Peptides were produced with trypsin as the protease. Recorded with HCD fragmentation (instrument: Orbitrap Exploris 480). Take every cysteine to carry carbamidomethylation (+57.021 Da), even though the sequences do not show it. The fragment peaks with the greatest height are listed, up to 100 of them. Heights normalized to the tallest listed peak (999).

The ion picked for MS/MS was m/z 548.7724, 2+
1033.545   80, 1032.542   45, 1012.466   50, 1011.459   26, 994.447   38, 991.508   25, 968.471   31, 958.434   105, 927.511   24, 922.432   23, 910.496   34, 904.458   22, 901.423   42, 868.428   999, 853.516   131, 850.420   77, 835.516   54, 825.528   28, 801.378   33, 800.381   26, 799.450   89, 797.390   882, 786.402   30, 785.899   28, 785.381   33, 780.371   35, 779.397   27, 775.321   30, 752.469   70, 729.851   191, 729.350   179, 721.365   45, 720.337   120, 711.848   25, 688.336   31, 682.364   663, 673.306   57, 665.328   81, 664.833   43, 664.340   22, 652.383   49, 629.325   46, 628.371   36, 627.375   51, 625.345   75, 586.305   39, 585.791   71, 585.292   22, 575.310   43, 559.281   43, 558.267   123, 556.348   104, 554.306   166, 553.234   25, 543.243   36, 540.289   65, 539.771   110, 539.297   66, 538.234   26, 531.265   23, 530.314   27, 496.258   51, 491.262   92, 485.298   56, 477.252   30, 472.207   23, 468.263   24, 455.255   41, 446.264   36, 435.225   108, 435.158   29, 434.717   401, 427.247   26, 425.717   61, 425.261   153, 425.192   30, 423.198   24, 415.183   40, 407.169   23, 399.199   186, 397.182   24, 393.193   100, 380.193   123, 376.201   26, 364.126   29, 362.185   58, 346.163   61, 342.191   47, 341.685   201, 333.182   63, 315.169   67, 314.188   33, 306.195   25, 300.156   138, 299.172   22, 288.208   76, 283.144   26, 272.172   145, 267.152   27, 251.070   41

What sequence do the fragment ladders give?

The precursor m/z of 548.7724 at charge 2+ translates to a neutral mass of 1095.530 Da.

We read the y series from the C-terminus, starting from water plus a proton (19.018):
y2 288.208: +269.190 = a gap that fits L/I + R (order open)
y3 425.261: +137.053 = H
y4 554.306: +129.045 = E
y5 625.345: +71.039 = A
y6 682.364: +57.019 = G
y7 797.390: +115.026 = D
y8 868.428: +71.038 = A
Mass difference, last y ion to MH+: 228.11 = a gap that fits D + L/I, or E + V, or M + P (order open)

The b-ion series, read from the N-terminus, with a start of 1.007 (one proton):
b? 300.156: +299.149 = a gap that fits L/I + W (order open)
b? 415.183: +115.027 = D
b? 472.207: +57.024 = G
b? 543.243: +71.036 = A
b? 922.432: +379.189 = a gap, not read here
How far from the last b ion to MH+ minus water? 156.09 = R

Across the two ladders, b 922.432 to the complement of y 288.208: 113.10 = L/I

Together the steps give [228.11]ADGAEHLR, with each open stretch written as its mass. L = Leu or Ile.

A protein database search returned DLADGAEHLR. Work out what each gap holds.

The gap of 228.11 is DL, calculated 228.111.
Calculated mass 1095.531 Da; observed 1095.530 Da.

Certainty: very high
Explained peaks: y2 288.21, y3 425.26, y4 554.31, y5 625.35, y6 682.36, y6++ 341.69, y7 797.39, y7++ 399.20, y8 868.43, y8++ 434.72, y9++ 491.26, b3 300.16, b4 415.18, b5 472.21, b6 543.24, b9 922.43, y7-NH3 780.37, y8-H2O 850.42, y8-H2O++ 425.72, p-H2O++ 539.77, int(EHL-H2O) 362.19, int(EHL) 380.19
Probable co-eluting peptide: VAQFLASHPK, 2+, precursor 549.31. Ions: b3 299.17, y5 539.30, y6 652.38, y7 799.45, y8 927.51